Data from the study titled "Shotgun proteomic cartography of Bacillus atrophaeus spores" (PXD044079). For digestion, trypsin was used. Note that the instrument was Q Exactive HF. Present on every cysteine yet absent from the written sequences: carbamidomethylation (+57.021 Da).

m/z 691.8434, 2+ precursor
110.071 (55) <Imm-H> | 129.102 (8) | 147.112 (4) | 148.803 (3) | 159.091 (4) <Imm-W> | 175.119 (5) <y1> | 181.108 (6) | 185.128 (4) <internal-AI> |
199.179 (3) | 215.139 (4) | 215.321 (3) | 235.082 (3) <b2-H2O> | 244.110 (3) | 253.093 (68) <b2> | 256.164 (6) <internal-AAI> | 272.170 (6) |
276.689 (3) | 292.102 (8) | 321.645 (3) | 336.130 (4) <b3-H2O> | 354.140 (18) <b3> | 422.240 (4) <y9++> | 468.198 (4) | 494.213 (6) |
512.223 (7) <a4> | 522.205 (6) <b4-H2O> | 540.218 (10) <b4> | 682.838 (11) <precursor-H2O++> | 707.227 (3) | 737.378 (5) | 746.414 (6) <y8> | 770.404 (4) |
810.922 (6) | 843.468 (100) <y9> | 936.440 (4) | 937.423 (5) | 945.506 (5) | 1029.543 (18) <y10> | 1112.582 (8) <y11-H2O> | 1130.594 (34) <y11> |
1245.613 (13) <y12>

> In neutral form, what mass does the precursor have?
Taking the proton mass 1.00728 off the m/z and then multiplying by 2 gives 1381.672 Da.

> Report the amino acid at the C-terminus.
Arginine, written R.

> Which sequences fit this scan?
HDTWPTASAAIGR
Probability correct: 0.99

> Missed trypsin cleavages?
Missed cleavages: none.

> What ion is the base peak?
mz=843.468; ion=y9; description=the last 9 residues (PTASAAIGR), charge 1+